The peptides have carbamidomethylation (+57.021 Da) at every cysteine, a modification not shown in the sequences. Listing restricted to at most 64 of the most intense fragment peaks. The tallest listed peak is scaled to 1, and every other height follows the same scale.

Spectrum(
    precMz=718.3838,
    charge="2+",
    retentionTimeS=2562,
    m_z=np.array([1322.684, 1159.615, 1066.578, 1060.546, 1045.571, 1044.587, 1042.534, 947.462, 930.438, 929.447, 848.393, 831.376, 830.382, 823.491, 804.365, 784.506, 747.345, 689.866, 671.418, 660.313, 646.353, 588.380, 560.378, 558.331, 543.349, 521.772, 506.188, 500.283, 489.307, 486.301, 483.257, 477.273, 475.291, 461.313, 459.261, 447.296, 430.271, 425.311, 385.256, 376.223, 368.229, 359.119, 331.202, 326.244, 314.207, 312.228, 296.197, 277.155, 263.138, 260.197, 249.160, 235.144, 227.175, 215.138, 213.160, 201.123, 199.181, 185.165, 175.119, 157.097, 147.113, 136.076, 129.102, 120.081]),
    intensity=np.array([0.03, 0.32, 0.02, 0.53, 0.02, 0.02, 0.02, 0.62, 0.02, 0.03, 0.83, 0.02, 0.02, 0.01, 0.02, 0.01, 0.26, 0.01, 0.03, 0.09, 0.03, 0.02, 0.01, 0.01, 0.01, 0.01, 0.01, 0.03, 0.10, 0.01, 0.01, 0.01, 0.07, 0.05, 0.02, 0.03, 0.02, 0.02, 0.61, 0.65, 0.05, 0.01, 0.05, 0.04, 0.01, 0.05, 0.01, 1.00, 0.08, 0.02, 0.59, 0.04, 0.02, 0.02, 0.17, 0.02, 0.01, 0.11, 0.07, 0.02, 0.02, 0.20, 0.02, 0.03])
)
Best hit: IYVLVTSCDPLR
Conf.: near certain
Precursor error: -0.7 ppm | Matched intensity: 92% | Residues whose order the peaks leave open: P10-L11
Annotated peaks:
277.155: b2
848.393: y7
376.223: b3
947.462: y8
385.256: y3
249.160: a2
1060.546: y9
1159.615: y10
747.345: y6
136.076: imm. Y
213.160: VL internal
185.165: VL-28 internal
489.307: b4
660.313: y5
263.138: YV internal
175.119: y1
475.291: YVLV internal
461.313: a4
368.229: y3-17
312.228: VLV internal
235.144: YV-28 internal
1322.684: y11
500.283: y4
929.447: y8-18
671.418: b6-18
201.123: VT internal
830.382: y7-18
1042.534: y9-18
930.438: y8-17
588.380: b5
296.197: LVT-18 internal
483.257: y4-17
314.207: LVT internal
560.378: a5
521.772: y9-18(2+)

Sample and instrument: Experimental condition: run type: standard. Ion dissociation was performed by HCD. No biological sample was used; the peptides were synthesised.